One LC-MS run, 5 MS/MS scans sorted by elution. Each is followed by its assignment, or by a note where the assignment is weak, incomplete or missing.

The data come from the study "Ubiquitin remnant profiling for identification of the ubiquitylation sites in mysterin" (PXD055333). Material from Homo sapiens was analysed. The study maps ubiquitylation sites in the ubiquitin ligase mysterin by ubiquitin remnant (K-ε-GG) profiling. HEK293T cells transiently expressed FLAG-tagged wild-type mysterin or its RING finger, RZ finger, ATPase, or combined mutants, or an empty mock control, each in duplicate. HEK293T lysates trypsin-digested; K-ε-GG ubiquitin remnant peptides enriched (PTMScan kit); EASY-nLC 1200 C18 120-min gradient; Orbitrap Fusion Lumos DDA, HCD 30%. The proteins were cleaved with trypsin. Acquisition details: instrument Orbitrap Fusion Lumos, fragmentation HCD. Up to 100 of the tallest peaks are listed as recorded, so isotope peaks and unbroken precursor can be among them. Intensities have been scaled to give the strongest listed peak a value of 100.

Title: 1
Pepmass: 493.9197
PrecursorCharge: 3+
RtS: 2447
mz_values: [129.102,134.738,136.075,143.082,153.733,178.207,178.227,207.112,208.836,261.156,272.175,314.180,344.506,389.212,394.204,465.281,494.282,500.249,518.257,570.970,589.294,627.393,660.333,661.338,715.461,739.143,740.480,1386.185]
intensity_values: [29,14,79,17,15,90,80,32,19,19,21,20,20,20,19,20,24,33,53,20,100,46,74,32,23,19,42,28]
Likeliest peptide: YAK[GG]LTEAAEQNK
Chance of being right: 90%
Matched peaks:
129.102,y1-H2O
136.075,immonium Y
143.082,int AA
207.112,a2
261.156,y2
314.180,int AK[GG]
389.212,y3
500.249,y4-H2O
518.257,y4
589.294,y5
660.333,y6
661.338,y6 iso1

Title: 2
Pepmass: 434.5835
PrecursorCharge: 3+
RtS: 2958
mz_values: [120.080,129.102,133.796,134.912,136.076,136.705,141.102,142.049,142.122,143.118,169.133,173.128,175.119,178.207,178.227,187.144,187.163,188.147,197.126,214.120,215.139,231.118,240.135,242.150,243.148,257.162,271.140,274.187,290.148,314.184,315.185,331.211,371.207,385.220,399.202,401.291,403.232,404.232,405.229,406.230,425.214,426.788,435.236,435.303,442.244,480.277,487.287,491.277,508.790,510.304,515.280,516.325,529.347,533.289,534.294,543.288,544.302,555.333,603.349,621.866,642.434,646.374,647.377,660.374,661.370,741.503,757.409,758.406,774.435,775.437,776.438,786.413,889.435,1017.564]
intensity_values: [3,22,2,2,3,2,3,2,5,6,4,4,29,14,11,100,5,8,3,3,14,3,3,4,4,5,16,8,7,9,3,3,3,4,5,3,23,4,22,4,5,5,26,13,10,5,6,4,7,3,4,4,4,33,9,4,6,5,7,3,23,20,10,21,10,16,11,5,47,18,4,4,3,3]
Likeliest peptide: TIAK[GG]QIQMVR
Chance of being right: 99%
Matched peaks:
175.119,y1
187.144,a2
188.147,a2 iso1
197.126,b2-H2O
215.139,b2
231.118,int MV
242.150,int QI
257.162,y2-NH3
274.187,y2
314.184,int AK[GG]
315.185,int AK[GG] iso1
371.207,int K[GG]Q
405.229,y3
406.230,y3 iso1
442.244,int AK[GG]Q
508.790,y7²⁺
510.304,b4-H2O
515.280,y4-H2O
533.289,y4
534.294,y4 iso1
544.302,y8²⁺
646.374,y5
647.377,y5 iso1
757.409,y6-NH3
758.406,y6-NH3 iso1
774.435,y6
775.437,y6 iso1
776.438,y6 iso2

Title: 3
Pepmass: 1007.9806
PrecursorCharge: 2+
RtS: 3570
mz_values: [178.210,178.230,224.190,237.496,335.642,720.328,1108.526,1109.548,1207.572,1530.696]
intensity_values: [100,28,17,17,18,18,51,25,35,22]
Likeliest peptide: EK[GG]LC[Carbamidomethyl]YVGYNIEQEQK
Chance of being right: 60%
Matched peaks:
1108.526,y9
1207.572,y10
1530.696,y12

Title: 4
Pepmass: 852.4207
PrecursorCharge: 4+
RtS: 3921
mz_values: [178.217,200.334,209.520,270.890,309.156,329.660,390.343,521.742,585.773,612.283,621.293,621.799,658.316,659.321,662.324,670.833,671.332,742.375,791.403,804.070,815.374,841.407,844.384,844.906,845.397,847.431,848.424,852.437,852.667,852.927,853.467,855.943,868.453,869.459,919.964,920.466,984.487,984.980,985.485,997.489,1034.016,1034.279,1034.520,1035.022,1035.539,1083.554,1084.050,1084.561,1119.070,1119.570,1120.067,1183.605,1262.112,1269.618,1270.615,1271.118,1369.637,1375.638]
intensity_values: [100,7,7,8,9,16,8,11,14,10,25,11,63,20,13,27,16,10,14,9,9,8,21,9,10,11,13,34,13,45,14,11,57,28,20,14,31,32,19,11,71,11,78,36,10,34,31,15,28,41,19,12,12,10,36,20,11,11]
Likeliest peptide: DGGDKK[GG]EPTQAVVEEQVLDKEEPLPEEQR
Chance of being right: 55%
Other candidates: DGGDK[GG]KEPTQAVVEEQVLDKEEPLPEEQR (35%)
The fragments leave the site open.
Matched peaks for the first candidate:
329.660,y5²⁺
521.742,b9²⁺
585.773,b10²⁺
612.283,b11-H2O²⁺
621.293,b11²⁺
621.799,b11²⁺ iso1
658.316,y5
659.321,y5 iso1
662.324,b12-NH3²⁺
670.833,b12²⁺
671.332,b12²⁺ iso1
791.403,y13²⁺
804.070,b21³⁺
844.384,b7
868.453,y7
869.459,y7 iso1
919.964,y15²⁺
920.466,y15²⁺ iso1
984.487,y16²⁺
984.980,y16²⁺ iso1
985.485,y16²⁺ iso2
997.489,y8
1034.016,y17²⁺
1034.520,y17²⁺ iso1
1035.022,y17²⁺ iso2
1083.554,y18²⁺
1084.050,y18²⁺ iso1
1084.561,y18²⁺ iso2
1119.070,y19²⁺
1119.570,y19²⁺ iso1
1120.067,y19²⁺ iso2
1369.637,y11

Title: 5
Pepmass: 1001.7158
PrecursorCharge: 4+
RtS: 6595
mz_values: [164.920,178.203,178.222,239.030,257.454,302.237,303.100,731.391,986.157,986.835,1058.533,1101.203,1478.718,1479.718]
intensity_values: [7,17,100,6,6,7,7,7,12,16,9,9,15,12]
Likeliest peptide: [Acetyl]-MEGMDVDLDPELMQK[GG]FSC[Carbamidomethyl]LGTTDKDVLISEFQR
Chance of being right: 35%
Other candidates: [Acetyl]-MEGMDVDLDPELMQKFSC[Carbamidomethyl]LGTTDK[GG]DVLISEFQR (25%)
The fragments leave the site open.
Matched peaks for the first candidate:
303.100,b2
986.157,y24³⁺
1058.533,y18²⁺
1478.718,y24²⁺